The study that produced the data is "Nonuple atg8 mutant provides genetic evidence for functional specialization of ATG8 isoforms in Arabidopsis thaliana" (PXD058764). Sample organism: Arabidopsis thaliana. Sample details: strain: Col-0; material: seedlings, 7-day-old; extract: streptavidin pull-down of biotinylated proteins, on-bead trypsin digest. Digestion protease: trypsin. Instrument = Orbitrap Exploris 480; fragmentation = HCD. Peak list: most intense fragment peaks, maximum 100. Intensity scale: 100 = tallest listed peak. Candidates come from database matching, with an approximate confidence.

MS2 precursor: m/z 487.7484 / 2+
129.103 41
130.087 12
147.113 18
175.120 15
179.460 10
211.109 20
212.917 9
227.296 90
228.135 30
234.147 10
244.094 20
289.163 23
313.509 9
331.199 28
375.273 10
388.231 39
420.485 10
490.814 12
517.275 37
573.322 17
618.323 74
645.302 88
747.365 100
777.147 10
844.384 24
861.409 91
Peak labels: 175.120 = y(1), 211.109 = b(2)-NH3, 228.135 = b(2), 244.094 = internal-NE, 289.163 = y(3), 388.231 = y(4), 517.275 = y(5), 618.323 = y(6), 747.365 = y(7), 844.384 = y(8)-NH3, 861.409 = y(8)
Candidate sequences:
1. INETEVGGR [very strong]
PTMs: none
Chemical formula: C39H67N13O16
Measured neutral mass: 973.482 Da